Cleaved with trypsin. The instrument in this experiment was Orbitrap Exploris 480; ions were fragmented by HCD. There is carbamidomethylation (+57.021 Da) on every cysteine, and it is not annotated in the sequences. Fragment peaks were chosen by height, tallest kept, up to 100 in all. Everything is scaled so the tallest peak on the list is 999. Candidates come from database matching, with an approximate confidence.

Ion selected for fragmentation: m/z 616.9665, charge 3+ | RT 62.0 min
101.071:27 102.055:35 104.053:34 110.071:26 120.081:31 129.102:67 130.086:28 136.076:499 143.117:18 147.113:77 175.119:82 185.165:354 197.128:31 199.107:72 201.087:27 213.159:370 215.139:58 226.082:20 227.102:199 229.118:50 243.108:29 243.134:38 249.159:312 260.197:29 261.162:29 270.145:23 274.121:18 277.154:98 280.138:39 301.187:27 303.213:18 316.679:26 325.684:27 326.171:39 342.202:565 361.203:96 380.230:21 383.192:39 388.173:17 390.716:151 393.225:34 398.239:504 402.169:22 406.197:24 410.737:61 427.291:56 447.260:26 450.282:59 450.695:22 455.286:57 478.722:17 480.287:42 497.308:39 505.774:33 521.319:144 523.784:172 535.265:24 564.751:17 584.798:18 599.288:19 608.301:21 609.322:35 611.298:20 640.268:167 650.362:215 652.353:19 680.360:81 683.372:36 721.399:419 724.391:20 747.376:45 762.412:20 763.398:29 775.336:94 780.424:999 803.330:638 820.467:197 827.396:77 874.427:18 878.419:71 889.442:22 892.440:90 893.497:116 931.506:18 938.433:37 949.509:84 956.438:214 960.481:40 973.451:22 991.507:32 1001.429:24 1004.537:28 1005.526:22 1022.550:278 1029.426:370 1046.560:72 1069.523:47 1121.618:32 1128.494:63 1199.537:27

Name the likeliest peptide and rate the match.
* [-17.0265]-QADREGYPEVAEAFKR: 99%

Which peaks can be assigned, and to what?
101.071 is imm. Q | 102.055 is imm. E | 120.081 is imm. F | 136.076 is imm. Y | 175.119 is y1 | 261.162 is y4^2+ | 303.213 is y2 | 316.679 is y5-H2O^2+ | 325.684 is y5^2+ | 326.171 is PEV internal | 361.203 is y6^2+ | 402.169 is b7^2+ | 410.737 is y7^2+ | 450.282 is y3 | 450.695 is b8^2+ | 521.319 is y4 | 523.784 is y9^2+ | 564.751 is b10^2+ | 640.268 is b6 | 650.362 is y5 | 721.399 is y6 | 775.336 is a7 | 803.330 is b7 | 820.467 is y7 | 931.506 is y8-H2O | 949.509 is y8 | 1001.429 is a9 | 1029.426 is b9 | 1046.560 is y9 | 1128.494 is b10 | 1199.537 is b11
Apparently also in the isolation window: YLEM[+15.9949]AEGYIK (2+, m/z 616.80): 147.113 is y1 | 260.197 is y2 | 277.154 is b2 | 406.197 is b3 | 609.322 is y5 | 680.360 is y6 | 827.396 is y7 | 956.438 is y8 | 1069.523 is y9